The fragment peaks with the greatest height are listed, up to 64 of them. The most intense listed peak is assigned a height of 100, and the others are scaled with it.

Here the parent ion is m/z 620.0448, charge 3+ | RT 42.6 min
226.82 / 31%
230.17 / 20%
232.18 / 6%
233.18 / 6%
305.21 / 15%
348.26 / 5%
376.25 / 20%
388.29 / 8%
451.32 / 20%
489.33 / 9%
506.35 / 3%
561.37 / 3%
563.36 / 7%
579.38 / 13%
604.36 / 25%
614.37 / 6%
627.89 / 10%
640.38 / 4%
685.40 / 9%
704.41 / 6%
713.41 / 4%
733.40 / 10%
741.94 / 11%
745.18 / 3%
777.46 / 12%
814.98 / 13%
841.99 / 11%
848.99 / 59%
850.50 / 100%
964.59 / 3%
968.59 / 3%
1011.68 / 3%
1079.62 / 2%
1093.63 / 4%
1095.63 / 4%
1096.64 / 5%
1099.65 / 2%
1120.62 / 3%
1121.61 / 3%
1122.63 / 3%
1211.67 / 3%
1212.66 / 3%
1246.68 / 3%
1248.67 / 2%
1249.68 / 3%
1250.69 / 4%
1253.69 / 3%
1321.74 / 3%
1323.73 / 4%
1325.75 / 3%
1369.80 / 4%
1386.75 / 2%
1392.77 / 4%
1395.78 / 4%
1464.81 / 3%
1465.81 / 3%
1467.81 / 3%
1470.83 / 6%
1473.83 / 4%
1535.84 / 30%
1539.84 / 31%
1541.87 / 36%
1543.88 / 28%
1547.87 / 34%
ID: [TMTpro]-AIDENK[TMTpro]QK[TMTpro]
P(correct): 99%
PTMs: a TMTpro tag on the N-terminus, a TMTpro tag on K6 and a TMTpro tag on K8
Elemental formula: C63[13C]21H143N15[15N]6O24
Calculated monoisotopic mass: 1857.1141 Da
Precursor error: -0.8 ppm
Intensity explained: 26%
Backbone bonds with an ion: 7 of 7
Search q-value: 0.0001
Observed mass: 1857.113 Da
Assigned peaks: 305.21 (intact tag), 348.26 (a1+), 376.25 (b1+), 451.32 (y1+), 489.33 (b2+), 506.35 (y3++), 561.37 (y2-H2O+), 563.36 (y4++), 579.38 (y2+), 604.36 (b3+), 614.37 (precursor-NH3+++), 627.89 (y5++), 640.38 (b6++), 685.40 (y6++), 704.41 (b7++), 733.40 (b4+), 741.94 (y7++), 1011.68 (y3+), 1369.80 (y6+)

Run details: Protein digestion was performed with trypsin. Instrument | Orbitrap Fusion Lumos.